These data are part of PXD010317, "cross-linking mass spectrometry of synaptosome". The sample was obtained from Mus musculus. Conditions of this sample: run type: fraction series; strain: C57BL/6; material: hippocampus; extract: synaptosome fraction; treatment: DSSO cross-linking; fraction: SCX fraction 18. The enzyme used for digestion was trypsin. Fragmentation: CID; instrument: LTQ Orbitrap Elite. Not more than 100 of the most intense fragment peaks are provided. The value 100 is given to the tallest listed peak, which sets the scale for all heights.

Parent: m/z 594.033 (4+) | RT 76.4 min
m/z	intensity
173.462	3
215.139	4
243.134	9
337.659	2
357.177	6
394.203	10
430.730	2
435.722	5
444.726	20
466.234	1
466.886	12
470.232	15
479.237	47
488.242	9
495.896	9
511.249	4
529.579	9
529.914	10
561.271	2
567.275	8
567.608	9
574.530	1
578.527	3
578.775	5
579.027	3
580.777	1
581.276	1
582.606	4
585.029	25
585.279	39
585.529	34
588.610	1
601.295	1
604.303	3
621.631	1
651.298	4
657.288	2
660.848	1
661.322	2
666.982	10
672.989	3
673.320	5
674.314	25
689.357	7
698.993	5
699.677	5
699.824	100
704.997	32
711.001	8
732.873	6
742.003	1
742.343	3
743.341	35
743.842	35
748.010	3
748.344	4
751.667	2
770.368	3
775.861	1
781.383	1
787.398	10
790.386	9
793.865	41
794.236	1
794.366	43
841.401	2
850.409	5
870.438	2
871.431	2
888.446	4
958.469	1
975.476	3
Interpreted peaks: 651.298: y11++ | 699.824: y12++ +P | 466.886: y12+++ | 743.341: y13++ +S | 495.896: y13+++ | 793.865: y14++ +T | 529.579: y14+++ | 850.409: y15++ +L | 567.275: y15+++ | 621.631: y16+++ +Y | 672.989: y18+++ +PG | 711.001: y19+++ +N | 243.134: b2 +IE | 357.177: b3 +N | 511.249: b5 +PG | 674.314: b6 +Y | 787.398: b7 +L | 888.446: b8 +T | 975.476: b9 +S | 841.401: y15-H2O++ | 657.288: b6-NH3 | 770.368: b7-NH3 | 870.438: b8-H2O | 215.139: a2 | 529.914: y14+++ M+1 | 567.608: y15+++ M+1 | 673.320: y18+++ M+1 | 743.842: y13++ M+1 | 794.366: y14++ M+1
Putative IDs:
1) IENPGYLTSPGYPHSYHPSEK (fairly confident)
Modified residues: none | Elemental formula: C108H153N27O34 | Bond coverage: 8 of 20 | From protein: Neuropilin-1 (Nrp1, P97333) | Residues: 33-53 | Species: Mus musculus | Measured neutral mass: 2372.103 Da | Stretches of unproven order: I1-E2, P4-G5, G11-K21